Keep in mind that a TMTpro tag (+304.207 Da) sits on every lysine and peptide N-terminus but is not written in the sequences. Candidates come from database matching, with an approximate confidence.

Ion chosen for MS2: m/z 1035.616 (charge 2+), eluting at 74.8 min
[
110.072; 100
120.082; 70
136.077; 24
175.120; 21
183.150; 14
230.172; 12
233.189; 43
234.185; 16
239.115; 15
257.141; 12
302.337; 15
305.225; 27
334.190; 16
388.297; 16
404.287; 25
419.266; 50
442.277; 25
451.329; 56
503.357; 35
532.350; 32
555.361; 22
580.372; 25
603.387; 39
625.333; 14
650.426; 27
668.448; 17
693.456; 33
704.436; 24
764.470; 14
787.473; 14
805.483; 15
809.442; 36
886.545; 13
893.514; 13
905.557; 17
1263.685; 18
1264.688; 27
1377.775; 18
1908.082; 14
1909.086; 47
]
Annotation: y1 +K = 451.33, y2 +E = 580.37, y3 +L = 693.46, b1 +N = 419.27, b2 +L = 532.35, b3 +A = 603.39, b4 +T = 704.44, b5 +T = 805.48, b9 = 1263.69, b5-H2O = 787.47, b6-H2O = 886.55, b9 isotope = 1264.69
Proposed sequence: NLATTVTEEILEK via the M+1 peak
Estimated probability: 90%
Other contenders: HIPQFLHEALEK - 5%
PTMs: only the fixed ones
Chemical formula: C79[13C]14H159N17[15N]4O30
Theoretical neutral mass: 2068.1913 Da
Matched intensity: 32%
Cleavages seen: 9 of 12
Measured neutral mass: 2069.217 Da (M+1 peak)

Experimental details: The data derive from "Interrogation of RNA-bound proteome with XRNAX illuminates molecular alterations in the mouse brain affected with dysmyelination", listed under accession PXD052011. The sample analysed here came from Mus musculus. Digested with trypsin. How were the spectra acquired? On Q Exactive HF-X, using HCD.